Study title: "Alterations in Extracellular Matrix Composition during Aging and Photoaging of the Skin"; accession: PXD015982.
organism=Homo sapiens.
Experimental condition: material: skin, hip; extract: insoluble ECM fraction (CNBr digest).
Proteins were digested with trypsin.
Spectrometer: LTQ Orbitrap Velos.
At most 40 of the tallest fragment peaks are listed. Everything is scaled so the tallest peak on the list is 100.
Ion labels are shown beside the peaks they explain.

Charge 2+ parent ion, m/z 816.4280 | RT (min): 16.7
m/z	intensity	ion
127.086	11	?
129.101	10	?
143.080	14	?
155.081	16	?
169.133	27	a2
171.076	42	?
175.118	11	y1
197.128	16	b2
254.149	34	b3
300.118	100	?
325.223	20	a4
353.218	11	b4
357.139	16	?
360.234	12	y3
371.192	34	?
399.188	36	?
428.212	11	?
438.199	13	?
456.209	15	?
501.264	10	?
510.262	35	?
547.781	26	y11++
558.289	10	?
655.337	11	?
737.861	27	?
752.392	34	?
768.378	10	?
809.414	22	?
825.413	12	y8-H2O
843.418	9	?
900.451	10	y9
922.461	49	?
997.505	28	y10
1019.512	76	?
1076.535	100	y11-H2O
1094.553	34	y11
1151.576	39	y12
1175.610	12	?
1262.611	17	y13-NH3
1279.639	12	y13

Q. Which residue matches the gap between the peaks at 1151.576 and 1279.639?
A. Gap of 128.063 observed, consistent with residue mass 128.059 for glutamine (Q).

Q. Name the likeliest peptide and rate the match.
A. PVGVQGPPGPAGEEGKR
Confidence: near certain

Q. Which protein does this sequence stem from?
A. Collagen alpha-1(I) chain (COL1A1, P02452), residues 453 to 469.

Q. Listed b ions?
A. b2, b3 and b4.